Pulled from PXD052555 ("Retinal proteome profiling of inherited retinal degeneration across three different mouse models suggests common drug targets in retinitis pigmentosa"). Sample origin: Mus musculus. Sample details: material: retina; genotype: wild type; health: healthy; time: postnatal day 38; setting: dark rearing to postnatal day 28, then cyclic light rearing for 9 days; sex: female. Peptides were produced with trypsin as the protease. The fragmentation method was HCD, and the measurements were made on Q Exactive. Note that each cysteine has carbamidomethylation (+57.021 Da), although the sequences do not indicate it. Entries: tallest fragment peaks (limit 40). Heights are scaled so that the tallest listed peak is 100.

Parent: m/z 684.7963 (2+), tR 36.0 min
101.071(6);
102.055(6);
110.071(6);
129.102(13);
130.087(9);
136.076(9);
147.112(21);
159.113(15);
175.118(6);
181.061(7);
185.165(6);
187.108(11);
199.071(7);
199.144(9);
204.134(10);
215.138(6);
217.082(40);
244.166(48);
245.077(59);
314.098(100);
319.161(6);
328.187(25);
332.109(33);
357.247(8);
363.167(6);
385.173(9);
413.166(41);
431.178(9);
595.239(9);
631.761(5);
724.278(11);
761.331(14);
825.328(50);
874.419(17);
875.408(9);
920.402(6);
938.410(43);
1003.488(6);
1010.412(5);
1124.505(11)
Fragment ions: 147.11 y1 +K | 204.13 y2 +G | 319.16 y3 +N(+0.98) | 595.24 y5 +EM(+15.99) | 724.28 y6 +E | 825.33 y7 +T | 413.17 y7++ | 938.41 y8 +I | 1124.51 y10 +SV | 245.08 b2 +DE | 332.11 b3 +S | 431.18 b4 +V | 129.10 y1-H2O | 130.09 y1-NH3 | 187.11 y2-NH3 | 761.33 y7-CH4SO | 874.42 y8-CH4SO | 920.40 y8-H2O | 314.10 b3-H2O | 217.08 a2 | 215.14 internal-IT | 102.06 imm. E
Top hit: DESVITEEM(+15.99)N(+0.98)GK - confident
Precursor error: +1.3 ppm
Protein: Band 4.1-like protein 2 (Epb41l2, O70318)
Protein positions: 684-695
Organism: Mus musculus
Measured neutral mass: 1367.578 Da